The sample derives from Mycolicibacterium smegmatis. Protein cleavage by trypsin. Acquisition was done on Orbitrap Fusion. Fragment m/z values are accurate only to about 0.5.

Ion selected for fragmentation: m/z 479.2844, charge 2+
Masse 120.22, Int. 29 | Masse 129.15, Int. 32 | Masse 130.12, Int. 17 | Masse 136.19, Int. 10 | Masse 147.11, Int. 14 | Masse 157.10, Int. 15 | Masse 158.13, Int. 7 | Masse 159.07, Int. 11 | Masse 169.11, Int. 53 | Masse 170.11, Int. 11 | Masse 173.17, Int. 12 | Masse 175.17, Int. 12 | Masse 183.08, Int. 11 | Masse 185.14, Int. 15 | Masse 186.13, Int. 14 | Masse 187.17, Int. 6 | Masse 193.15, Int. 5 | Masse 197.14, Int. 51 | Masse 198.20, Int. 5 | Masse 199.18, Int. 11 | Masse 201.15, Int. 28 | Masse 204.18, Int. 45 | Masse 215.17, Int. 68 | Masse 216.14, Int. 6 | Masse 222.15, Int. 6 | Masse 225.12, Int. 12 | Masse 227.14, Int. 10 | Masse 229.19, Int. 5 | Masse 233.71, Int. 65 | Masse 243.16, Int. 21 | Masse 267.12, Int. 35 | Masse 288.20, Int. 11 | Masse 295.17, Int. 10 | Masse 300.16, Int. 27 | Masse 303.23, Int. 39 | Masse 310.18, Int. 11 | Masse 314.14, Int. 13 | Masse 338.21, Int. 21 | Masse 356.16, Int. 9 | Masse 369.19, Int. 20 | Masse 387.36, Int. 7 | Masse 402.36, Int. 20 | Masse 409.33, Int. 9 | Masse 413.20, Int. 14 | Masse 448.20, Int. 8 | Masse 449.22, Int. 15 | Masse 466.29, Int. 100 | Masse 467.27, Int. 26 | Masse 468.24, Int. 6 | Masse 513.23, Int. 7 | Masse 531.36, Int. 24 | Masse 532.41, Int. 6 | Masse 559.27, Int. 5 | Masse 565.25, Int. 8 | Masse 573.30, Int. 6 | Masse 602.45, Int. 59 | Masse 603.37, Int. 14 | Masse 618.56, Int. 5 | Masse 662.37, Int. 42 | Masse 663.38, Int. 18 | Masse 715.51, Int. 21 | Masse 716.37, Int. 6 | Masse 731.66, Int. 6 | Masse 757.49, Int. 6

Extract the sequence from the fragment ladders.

The precursor sits at m/z 479.2844 with charge 2+, so the neutral mass is 956.554 Da.

y series (read from the C-terminus; start 19.018, water plus a proton):
y1 147.11: +128.09 = K/Q
y2 204.18: +57.07 = G
y3 303.23: +99.05 = V
y4 402.36: +99.13 = V
y5 531.36: +129.00 = E
y6 602.45: +71.09 = A
y7 715.51: +113.06 = L/I
Remaining mass between the last y ion and MH+: 242.05 = possibly E + L/I, or K/Q + N (order not shown)

b series, read from the N-terminus, beginning at a proton (1.007):
b2 243.16: +242.15 = possibly E + L/I, or K/Q + N (order not shown)
b3 356.16: +113.00 = L/I

Partial sequence: <242.15>LAEVVG(K/Q). L is written for L/I.

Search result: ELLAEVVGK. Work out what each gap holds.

Gap 242.15 -> EL (242.127)
The peptide's calculated mass is 956.554 Da.

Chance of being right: 0.99
Labelled peaks: 147.11 = y1; 204.18 = y2; 303.23 = y3; 402.36 = y4; 531.36 = y5; 602.45 = y6; 715.51 = y7; 243.16 = b2; 356.16 = b3; 129.15 = y1-H2O; 225.12 = b2-H2O; 338.21 = b3-H2O; 409.33 = b4-H2O; 215.17 = a2; 532.41 = y5 M+1; 603.37 = y6 M+1; 716.37 = y7 M+1